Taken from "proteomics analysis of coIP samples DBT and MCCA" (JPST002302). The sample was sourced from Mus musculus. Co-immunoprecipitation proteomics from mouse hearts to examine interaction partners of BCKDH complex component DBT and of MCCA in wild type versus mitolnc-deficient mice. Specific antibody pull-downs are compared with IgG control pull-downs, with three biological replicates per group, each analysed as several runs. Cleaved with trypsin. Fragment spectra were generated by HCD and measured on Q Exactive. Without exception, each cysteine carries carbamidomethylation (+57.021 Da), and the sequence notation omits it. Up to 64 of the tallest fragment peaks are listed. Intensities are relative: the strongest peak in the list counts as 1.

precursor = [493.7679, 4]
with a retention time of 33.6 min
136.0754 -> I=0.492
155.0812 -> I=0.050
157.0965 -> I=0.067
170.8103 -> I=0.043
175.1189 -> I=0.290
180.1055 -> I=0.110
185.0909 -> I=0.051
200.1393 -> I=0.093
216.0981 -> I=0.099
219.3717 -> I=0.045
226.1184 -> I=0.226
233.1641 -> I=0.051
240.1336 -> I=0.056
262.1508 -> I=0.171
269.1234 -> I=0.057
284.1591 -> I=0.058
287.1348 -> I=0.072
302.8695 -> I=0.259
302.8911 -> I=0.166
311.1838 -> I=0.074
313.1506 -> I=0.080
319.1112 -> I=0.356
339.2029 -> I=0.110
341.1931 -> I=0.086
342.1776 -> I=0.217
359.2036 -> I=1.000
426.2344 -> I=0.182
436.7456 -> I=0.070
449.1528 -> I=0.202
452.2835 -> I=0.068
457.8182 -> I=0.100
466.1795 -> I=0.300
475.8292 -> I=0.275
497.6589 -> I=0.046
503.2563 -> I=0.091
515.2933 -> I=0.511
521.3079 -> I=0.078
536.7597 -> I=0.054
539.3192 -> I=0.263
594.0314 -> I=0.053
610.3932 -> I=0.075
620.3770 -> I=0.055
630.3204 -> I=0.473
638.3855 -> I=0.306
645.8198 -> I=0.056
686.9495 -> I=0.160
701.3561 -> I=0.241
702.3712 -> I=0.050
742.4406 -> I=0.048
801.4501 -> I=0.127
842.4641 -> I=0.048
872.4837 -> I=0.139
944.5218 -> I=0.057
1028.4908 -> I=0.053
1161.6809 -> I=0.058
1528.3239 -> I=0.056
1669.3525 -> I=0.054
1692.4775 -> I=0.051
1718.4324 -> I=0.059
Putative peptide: SPQLLVYAATNLADGVPSR
ID confidence: 0.99
Other candidates: n/a
PTMs: none; Formula: C87H142N24O28; Intensity explained: 65%; Backbone bonds with an ion: 13 of 18; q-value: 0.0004; Precursor neutral mass: 1971.042 Da; Order not shown by the fragments: S1-P2, A9-L12, G15-V16
Fragment ions:
136.0754  imm(Y)
157.0965  a2
175.1189  y1
180.1055  y3²⁺
185.0909  b2
216.0981  internal TN
226.1184  internal PQ
262.1508  y2
269.1234  internal ATN-H2O
284.1591  internal VPS
287.1348  internal ATN
313.1506  b3
339.2029  internal PQL
341.1931  y3-H2O
342.1776  y3-NH3
359.2036  y3
426.2344  b4
452.2835  internal PQLL
515.2933  y5
521.3079  b5-H2O
539.3192  b5
610.3932  a6
620.3770  b6-H2O
630.3204  y6
638.3855  b6
701.3561  y7
801.4501  b7
872.4837  b8